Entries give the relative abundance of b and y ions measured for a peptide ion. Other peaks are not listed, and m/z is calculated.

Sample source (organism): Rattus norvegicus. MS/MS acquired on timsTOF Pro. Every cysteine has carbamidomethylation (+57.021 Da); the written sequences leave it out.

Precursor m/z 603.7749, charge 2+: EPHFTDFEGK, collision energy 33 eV
[595.272,100%] <y5>
[1077.500,38%] <y9>
[696.320,37%] <y6>
[843.388,30%] <y7>
[333.177,30%] <y3>
[980.447,30%] <y8>
[874.373,28%] <b7>
[364.162,18%] <b3>
[1003.416,18%] <b8>
[727.305,18%] <b6>
[511.230,16%] <b4>
[480.245,16%] <y4>
[1060.437,9%] <b9>

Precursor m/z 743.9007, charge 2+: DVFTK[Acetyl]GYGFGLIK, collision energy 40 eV
[854.477,100%] <y8>
[634.392,31%] <y6>
[1024.583,30%] <y9>
[797.456,25%] <y7>
[1125.630,23%] <y10>
[430.302,19%] <y4>
[463.219,14%] <b4>
[362.171,9%] <b3>
[1272.699,8%] <y11>
[690.346,7%] <b6>
[260.197,7%] <y2>
[577.371,6%] <y5>
[633.324,6%] <b5>
[215.103,6%] <b2>
[373.281,6%] <y3>
[910.430,5%] <b8>
[1114.520,5%] <b10>
[1057.499,3%] <b9>
[1227.604,3%] <b11>
[1340.688,2%] <b12>
[853.409,1%] <b7>

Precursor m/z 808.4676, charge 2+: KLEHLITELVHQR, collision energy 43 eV
[371.229,100%] <b3>
[621.372,55%] <b5>
[508.288,54%] <b4>
[1108.647,54%] <y9>
[539.305,49%] <y4>
[835.504,49%] <b7>
[440.236,42%] <y3>
[734.456,41%] <b6>
[995.563,40%] <y8>
[1374.749,38%] <y11>
[781.432,37%] <y6>
[882.479,35%] <y7>
[652.389,34%] <y5>
[1176.699,28%] <b10>
[1245.706,23%] <y10>
[1077.630,22%] <b9>
[964.546,15%] <b8>

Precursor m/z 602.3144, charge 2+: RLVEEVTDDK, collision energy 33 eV
[478.214,100%] <y4>
[262.140,90%] <y2>
[577.283,71%] <y5>
[942.489,57%] <b8>
[827.462,53%] <b7>
[498.303,50%] <b4>
[627.346,46%] <b5>
[1057.516,39%] <b9>
[726.414,38%] <b6>

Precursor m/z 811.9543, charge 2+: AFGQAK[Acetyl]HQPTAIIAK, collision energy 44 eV
[713.456,100%] <y7>
[910.453,80%] <b8>
[782.394,73%] <b7>
[331.234,67%] <y3>
[978.573,63%] <y9>
[404.193,53%] <b4>
[515.355,42%] <y5>
[841.514,38%] <y8>
[444.318,36%] <y4>
[218.150,26%] <y2>
[475.230,22%] <b5>
[1476.796,20%] <b14>
[645.336,20%] <b6>
[1292.675,19%] <b12>
[1148.679,19%] <y10>
[1179.591,15%] <b11>
[1219.716,15%] <y11>
[616.403,14%] <y6>
[276.134,13%] <b3>
[1108.553,12%] <b10>
[219.113,10%] <b2>
[1007.506,9%] <b9>
[1347.774,3%] <y12>
[1404.796,2%] <y13>
[1405.759,2%] <b13>

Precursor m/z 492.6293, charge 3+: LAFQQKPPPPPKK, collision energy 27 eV
[681.898,100%] <y12++>
[588.314,80%] <b5>
[460.255,75%] <b4>
[646.380,75%] <y11++>
[663.419,64%] <y6>
[760.472,50%] <y7>
[469.313,46%] <y4>
[566.366,32%] <y5>